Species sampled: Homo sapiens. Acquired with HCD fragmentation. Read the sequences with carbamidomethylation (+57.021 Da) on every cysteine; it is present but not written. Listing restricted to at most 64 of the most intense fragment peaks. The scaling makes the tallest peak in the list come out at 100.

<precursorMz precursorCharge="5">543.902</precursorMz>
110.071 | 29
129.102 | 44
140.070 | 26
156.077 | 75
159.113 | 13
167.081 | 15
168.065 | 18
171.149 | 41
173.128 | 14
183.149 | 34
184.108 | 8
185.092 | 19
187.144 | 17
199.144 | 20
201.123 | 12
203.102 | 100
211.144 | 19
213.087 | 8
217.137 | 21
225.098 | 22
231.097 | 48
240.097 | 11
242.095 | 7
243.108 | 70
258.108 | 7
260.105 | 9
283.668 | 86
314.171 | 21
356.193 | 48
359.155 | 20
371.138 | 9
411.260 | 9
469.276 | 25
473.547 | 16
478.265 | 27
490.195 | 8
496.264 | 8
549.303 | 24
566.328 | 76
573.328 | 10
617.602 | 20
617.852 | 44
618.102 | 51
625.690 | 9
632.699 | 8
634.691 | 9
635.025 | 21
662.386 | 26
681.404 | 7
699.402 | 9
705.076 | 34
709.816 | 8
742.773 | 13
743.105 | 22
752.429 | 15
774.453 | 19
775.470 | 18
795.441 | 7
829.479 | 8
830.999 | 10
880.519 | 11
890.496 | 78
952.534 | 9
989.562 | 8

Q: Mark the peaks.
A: 156.077: y1 | 243.108: y2 | 356.193: y3 | 469.276: y4 | 566.328: y5 | 283.668: y5++ | 752.429: y7 | 880.519: y8 | 705.076: y18+++ | 742.773: y19+++ | 231.097: b2 | 359.155: b3 | 490.195: b4 | 225.098: y2-H2O | 213.087: b2-H2O | 203.102: a2 | 173.128: int. IS-CO | 183.149: int. PI-CO | 201.123: int. IS | 211.144: int. PI | 240.097: int. EQ-H2O | 258.108: int. EQ | 260.105: int. QM | 411.260: int. PIIS | 110.071: immonium H | 743.105: y19+++ iso1

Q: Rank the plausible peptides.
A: TEQMISIQKKMEFKIKSVPIISH
Probability: 99%

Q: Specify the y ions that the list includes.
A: y1, y2, y3, y4, y5, y7, y8, y18 and y19.